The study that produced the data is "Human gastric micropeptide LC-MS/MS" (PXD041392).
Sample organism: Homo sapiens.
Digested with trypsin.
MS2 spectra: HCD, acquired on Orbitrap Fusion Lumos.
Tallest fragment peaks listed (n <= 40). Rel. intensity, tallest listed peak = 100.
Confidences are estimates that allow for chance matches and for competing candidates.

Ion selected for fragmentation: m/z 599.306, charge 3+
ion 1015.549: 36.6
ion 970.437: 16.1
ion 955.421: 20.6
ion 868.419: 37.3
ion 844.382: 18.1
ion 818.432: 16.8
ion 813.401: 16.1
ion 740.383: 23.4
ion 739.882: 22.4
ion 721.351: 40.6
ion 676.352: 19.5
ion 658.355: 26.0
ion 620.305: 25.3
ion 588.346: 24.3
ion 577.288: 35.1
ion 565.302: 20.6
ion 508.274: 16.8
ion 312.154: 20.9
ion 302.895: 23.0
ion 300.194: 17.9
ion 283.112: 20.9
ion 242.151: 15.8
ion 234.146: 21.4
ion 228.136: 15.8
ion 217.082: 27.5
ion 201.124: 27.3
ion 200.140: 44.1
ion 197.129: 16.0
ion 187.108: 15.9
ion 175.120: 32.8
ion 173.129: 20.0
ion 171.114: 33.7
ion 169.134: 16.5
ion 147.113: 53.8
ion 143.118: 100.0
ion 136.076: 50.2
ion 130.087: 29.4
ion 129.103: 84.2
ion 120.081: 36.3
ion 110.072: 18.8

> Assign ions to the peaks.
  147.113 y(1)+
  234.146 y(2)+
  577.288 y(5)+
  676.352 y(6)+
  1015.549 y(9)+
  508.274 y(9)++
  565.302 y(10)++
  658.355 y(12)++
  739.882 y(13)++
  813.401 y(14)++
  171.114 b(2)+
  129.103 y(1)-H2O+
  130.087 y(1)-NH3+
  143.118 a(2)+
  173.129 int. LS-CO
  187.108 int. SV
  201.124 int. LS
  136.076 imm(Y)
  740.383 y(13)++ M+1

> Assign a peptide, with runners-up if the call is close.
GLM[Oxidation]YSVNPNKVDDLSK (0.99)

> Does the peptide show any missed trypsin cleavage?
The sequence shows 1: after K10.

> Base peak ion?
m/z 143.118 corresponds to a(2)+, i.e. the first 2 residues (GL), charge 1+, minus CO.

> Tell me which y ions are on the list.
y1, y2, y5, y6, y9, y10, y12, y13 and y14.